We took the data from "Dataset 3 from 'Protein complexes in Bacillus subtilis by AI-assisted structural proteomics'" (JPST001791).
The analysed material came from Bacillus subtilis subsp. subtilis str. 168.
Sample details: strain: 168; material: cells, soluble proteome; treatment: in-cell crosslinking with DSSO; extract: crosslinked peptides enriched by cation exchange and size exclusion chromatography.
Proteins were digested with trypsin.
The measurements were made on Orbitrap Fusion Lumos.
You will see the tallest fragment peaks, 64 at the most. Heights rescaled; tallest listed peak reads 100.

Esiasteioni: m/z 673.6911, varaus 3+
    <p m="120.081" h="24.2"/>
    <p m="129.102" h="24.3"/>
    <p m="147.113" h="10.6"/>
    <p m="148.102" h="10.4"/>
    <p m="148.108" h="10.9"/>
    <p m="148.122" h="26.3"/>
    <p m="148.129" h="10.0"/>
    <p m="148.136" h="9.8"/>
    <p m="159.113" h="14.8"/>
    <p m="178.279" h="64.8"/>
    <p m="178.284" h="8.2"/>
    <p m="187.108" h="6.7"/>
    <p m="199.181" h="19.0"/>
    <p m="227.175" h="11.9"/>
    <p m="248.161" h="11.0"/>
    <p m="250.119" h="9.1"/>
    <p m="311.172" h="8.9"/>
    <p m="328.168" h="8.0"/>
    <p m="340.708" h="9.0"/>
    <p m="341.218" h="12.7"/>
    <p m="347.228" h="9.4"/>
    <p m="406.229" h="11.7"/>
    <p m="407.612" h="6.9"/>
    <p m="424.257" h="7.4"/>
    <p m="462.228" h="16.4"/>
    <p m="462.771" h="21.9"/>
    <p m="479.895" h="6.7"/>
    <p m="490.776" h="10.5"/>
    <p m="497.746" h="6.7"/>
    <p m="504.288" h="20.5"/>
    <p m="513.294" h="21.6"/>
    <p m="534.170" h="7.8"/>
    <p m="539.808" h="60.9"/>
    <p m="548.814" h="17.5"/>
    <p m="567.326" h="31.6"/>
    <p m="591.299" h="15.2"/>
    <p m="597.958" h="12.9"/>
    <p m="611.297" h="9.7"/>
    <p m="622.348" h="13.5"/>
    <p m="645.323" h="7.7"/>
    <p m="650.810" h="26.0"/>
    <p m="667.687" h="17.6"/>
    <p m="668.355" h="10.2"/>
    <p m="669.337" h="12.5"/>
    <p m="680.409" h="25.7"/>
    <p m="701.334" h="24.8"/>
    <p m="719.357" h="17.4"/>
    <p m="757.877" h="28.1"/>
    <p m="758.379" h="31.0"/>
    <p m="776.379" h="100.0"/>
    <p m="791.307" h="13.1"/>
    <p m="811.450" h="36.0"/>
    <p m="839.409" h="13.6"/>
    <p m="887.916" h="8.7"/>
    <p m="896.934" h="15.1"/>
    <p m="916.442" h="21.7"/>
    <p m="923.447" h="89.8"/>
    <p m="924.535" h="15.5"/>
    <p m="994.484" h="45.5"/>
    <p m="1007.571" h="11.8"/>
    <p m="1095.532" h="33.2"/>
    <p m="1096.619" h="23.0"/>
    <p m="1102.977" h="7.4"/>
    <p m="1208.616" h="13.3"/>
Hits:
1. KQPNVIMLTAFGQEDVTK (99%)
Mods: none; Formula: C89H147N23O28S; Calculated monoisotopic mass: 2018.0507 Da; Precursor mass error: +0.4 ppm; Matched intensity: 61%; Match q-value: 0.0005; Precursor neutral mass: 2018.051 Da
What each peak is: 120.081 is b2-H2O^2+; 129.102 is y1-H2O; 147.113 is y1; 248.161 is y2; 311.172 is PNV internal; 340.708 is b6^2+; 347.228 is y3; 406.229 is b7^2+; 424.257 is PNVI internal; 462.228 is y8^2+; 462.771 is b8^2+; 497.746 is y9^2+; 504.288 is b9-H2O^2+; 513.294 is b9^2+; 539.808 is b10-H2O^2+; 548.814 is b10^2+; 567.326 is b5; 591.299 is y5; 622.348 is b11^2+; 667.687 is p-H2O^3+; 680.409 is b6; 719.357 is y6; 776.379 is y7; 811.450 is b7; 923.447 is y8; 924.535 is b8; 994.484 is y9; 1007.571 is b9-H2O; 1095.532 is y10; 1096.619 is b10; 1208.616 is y11